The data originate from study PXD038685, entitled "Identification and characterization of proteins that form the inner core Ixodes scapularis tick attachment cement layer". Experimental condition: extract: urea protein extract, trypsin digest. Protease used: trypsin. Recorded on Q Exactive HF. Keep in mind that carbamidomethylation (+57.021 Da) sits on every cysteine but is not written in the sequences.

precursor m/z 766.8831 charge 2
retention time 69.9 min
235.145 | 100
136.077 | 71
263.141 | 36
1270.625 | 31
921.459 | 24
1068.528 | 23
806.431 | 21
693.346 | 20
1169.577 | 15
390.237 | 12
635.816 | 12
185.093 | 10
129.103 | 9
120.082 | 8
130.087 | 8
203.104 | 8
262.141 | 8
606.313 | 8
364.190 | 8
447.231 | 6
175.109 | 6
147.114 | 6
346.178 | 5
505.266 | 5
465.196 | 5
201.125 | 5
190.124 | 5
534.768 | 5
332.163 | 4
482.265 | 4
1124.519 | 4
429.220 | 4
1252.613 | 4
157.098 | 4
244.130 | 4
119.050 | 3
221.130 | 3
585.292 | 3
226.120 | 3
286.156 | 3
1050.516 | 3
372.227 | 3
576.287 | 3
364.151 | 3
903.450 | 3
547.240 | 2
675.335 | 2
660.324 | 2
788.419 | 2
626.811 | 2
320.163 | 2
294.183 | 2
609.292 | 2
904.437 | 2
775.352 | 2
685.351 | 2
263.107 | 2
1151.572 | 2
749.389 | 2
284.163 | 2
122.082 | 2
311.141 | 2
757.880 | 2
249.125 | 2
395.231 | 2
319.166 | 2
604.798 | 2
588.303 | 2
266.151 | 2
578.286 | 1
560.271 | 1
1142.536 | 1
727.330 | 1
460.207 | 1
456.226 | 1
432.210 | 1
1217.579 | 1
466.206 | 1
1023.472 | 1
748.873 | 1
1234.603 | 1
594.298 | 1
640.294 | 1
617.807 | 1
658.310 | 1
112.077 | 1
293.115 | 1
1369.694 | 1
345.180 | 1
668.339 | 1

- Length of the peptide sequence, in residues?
  13 residues.

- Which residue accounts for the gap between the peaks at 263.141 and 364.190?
  The residue matching the gap of 101.049 is threonine (T), residue mass 101.048.

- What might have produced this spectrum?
  YVTTFDLSTDKDK
Reliability: almost certain, 99%
Runners-up: none

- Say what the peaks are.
  a2 (235.145), Y immonium (136.077), b2 (263.141), y11 (1270.625), y8 (921.459), y9 (1068.528), y7 (806.431), y6 (693.346), y10 (1169.577), y3 (390.237), y11++ (635.816), int TT-H2O (185.093), y1-H2O (129.103), F immonium (120.082), y1-NH3 (130.087), int TT (203.104), y2 (262.141), y5 (606.313), b3 (364.190), b4-H2O (447.231), int TT-CO (175.109), y1 (147.114), b3-H2O (346.178), y4 (505.266), int VT (201.125), y9++ (534.768), y11-H2O (1252.613), y2-H2O (244.130), int TF-CO (221.130), y10++ (585.292), y9-H2O (1050.516), y3-H2O (372.227), y10-H2O++ (576.287), int TFD (364.151), y8-H2O (903.450), y6-H2O (675.335), y7-H2O (788.419), y11-H2O++ (626.811), y8-NH3 (904.437), y12++ (685.351), int FD (263.107), y10-H2O (1151.572), precursor-H2O++ (757.880), int TF (249.125), y5-H2O (588.303), b6 (727.330), int TDKD (460.207), int STDK (432.210), b5-H2O (594.298), y12 (1369.694), int TDK (345.180)

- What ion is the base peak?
  Identity of m/z 235.145: a2 - the first 2 residues (YV), charge 1+, minus CO.

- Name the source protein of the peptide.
  Putative vitellogenin-2 (A0A4D5RGL4, Ixodes scapularis), residues 306 to 318; number of other genes with the same peptide: 2.

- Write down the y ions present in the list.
  y1, y2, y3, y4, y5, y6, y7, y8, y9, y10, y11 and y12.

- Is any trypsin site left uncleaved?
  Cleavage did not occur after K11; the total is 1.